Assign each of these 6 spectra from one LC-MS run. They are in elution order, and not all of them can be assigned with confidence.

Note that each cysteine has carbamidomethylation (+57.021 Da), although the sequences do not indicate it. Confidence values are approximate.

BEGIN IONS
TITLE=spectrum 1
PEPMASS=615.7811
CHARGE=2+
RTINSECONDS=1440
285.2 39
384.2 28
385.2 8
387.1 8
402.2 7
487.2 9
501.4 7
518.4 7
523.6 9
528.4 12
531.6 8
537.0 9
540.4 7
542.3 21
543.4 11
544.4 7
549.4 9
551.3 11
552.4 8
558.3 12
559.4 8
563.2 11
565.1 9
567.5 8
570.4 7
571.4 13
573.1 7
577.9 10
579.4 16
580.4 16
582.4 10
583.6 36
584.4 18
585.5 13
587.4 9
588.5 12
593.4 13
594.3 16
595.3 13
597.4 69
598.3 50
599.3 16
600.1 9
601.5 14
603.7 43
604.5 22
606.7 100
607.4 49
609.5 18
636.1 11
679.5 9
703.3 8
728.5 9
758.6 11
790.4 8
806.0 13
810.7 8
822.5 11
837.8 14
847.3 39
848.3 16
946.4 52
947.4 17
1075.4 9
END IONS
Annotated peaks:
703.3	y6
790.4	y7
847.3	y8
946.4	y9
542.3	y10++
285.2	b2
384.2	b3
1075.4	b10
606.7	prec-H2O++
385.2	b3 isotope
848.3	y8 isotope
947.4	y9 isotope
Match: FHVGSAESM[Oxidation]LH
Certainty: 99%
Molecular formula: C53H79N15O17S
Measured neutral mass: 1229.548 Da
Residues the ladder does not order: A6-L10

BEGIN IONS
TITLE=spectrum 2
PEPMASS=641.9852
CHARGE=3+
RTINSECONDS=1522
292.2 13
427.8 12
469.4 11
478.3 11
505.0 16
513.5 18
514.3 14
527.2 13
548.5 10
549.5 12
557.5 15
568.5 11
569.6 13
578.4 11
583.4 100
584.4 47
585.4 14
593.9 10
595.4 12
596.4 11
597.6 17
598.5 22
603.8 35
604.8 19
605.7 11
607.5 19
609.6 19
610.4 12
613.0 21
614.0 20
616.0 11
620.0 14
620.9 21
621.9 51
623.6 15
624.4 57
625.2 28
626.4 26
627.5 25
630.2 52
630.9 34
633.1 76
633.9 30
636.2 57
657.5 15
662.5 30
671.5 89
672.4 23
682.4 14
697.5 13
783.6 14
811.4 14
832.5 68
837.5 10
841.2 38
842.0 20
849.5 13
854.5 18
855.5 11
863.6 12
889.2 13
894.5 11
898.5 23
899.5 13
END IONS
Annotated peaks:
583.4	y5
682.4	y6
811.4	y7
898.5	y8
697.5	y13++
783.6	y15++
841.2	y16++
603.8	y17+++
427.8	b8++
478.3	b9++
557.5	b11++
621.9	b12++
671.5	b13++
636.2	prec-H2O+++
584.4	y5 isotope
899.5	y8 isotope
Match: DKDGDSVHTASEVPLTPR
Certainty: 99%
Molecular formula: C80H130N24O31
Measured neutral mass: 1922.934 Da
Residues the ladder does not order: G4-D5, S6-H8, P14-R18

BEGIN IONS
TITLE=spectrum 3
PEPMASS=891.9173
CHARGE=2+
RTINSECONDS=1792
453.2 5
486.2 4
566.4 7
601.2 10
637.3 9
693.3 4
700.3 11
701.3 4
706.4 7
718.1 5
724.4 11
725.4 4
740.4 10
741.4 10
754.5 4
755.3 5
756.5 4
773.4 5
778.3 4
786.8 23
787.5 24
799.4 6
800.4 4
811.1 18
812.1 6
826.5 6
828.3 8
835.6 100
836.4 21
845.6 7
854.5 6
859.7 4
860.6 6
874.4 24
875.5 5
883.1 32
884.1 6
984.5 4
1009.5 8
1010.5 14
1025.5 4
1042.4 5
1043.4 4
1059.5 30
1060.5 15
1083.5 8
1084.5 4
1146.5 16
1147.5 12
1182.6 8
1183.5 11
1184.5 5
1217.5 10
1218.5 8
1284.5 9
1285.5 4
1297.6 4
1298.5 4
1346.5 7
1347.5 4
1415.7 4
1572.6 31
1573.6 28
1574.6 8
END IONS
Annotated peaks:
486.2	y5
601.2	y6
700.3	y7
799.4	y8
1059.5	y10
1146.5	y11
1217.5	y12
1346.5	y13
1572.6	y15
786.8	y15++
835.6	y16++
566.4	b5
637.3	b6
724.4	b7
984.5	b9
1083.5	b10
1182.6	b11
1297.6	b12
811.1	b15++
706.4	b7-H2O
883.1	prec-H2O++
701.3	y7 isotope
725.4	b7 isotope
800.4	y8 isotope
1060.5	y10 isotope
1084.5	b10 isotope
1147.5	y11 isotope
1218.5	y12 isotope
1298.5	b12 isotope
1347.5	y13 isotope
1573.6	y15 isotope
Match: LPPEEASPYVVDHGESG
Certainty: 99%
Molecular formula: C78H115N19O29
Measured neutral mass: 1781.820 Da
Residues the ladder does not order: P3-E4, P8-Y9, H13-E15, S16-G17

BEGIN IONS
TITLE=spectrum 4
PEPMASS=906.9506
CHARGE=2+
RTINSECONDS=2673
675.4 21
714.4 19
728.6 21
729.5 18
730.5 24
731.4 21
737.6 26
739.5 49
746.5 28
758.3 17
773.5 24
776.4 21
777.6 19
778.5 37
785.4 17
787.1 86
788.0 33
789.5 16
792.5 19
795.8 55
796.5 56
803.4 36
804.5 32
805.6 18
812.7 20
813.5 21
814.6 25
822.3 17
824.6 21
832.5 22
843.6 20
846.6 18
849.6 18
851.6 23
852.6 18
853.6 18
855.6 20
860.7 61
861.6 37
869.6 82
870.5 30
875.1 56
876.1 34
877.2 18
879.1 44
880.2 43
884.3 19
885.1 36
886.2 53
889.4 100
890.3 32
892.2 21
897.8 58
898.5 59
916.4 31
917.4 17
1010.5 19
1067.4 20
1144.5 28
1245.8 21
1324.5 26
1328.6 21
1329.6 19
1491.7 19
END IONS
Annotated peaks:
1010.5	y9
803.4	b8
916.4	b9
1328.6	b13
1491.7	b14
869.6	b16++
714.4	b7-H2O
785.4	b8-H2O
917.4	b9 isotope
1329.6	b13 isotope
Match: TFHTSSAAIGNQLYVFG
Certainty: 90%
Molecular formula: C83H121N21O25
Measured neutral mass: 1811.887 Da
Residues the ladder does not order: T1-A8, G10-L13, V15-F16

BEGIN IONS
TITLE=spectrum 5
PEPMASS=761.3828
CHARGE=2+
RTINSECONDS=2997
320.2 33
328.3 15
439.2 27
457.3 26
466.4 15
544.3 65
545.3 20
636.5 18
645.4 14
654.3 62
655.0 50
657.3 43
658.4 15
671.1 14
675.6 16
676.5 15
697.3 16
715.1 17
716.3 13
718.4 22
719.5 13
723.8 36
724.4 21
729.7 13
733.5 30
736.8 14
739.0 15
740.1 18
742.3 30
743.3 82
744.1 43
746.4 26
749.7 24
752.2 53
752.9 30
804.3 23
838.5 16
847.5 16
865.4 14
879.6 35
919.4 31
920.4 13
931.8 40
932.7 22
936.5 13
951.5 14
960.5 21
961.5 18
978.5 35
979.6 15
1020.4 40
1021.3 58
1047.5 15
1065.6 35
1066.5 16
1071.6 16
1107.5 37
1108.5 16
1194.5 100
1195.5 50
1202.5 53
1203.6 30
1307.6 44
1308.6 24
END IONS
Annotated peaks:
320.2	y3
457.3	y4
544.3	y5
657.3	y6
804.3	y7
919.4	y8
1020.4	y9
1107.5	y10
1194.5	y11
1307.6	y12
654.3	y12++
328.3	b3
718.4	b7
865.4	b8
978.5	b9
1065.6	b10
1202.5	b11
439.2	y4-H2O
847.5	b8-H2O
960.5	b9-H2O
1047.5	b10-H2O
752.2	prec-H2O++
545.3	y5 isotope
658.4	y6 isotope
719.5	b7 isotope
920.4	y8 isotope
979.6	b9 isotope
1066.5	b10 isotope
1108.5	y10 isotope
1195.5	y11 isotope
1203.6	b11 isotope
1308.6	y12 isotope
Match: TLISSTDFLSHPFG
Certainty: 99%
Molecular formula: C70H104N16O22
Measured neutral mass: 1520.751 Da
Residues the ladder does not order: T1-L2, P12-G14

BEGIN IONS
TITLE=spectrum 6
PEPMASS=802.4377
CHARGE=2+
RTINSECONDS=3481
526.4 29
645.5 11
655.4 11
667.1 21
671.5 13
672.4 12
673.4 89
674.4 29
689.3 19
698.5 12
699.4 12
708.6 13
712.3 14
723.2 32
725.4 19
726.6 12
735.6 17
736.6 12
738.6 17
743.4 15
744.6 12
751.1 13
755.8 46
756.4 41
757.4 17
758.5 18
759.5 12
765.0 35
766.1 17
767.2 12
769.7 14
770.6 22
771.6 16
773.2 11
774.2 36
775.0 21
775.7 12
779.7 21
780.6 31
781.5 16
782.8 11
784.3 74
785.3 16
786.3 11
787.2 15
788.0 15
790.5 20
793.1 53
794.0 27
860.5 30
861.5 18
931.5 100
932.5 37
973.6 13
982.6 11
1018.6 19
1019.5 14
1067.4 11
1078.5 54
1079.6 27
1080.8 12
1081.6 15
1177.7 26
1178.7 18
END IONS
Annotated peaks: none
Match: unassigned
Measured neutral mass: 1602.861 Da

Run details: Synthetic tryptic peptides representing human proteins were made in pools of about 1,000 peptides and measured by LC-MS/MS. Runs differ by peptide pool and by fragmentation method (HCD, CID, ETD, EThCD), to build a spectral library for deep-learning spectrum prediction. Recorded for this sample: run type: standard; material: synthetic tryptic peptide pool. The spectra come from Orbitrap Fusion ETD, and fragmentation was by CID. Fragment tolerance: 0.5 m/z. The sample consists of synthetic peptides.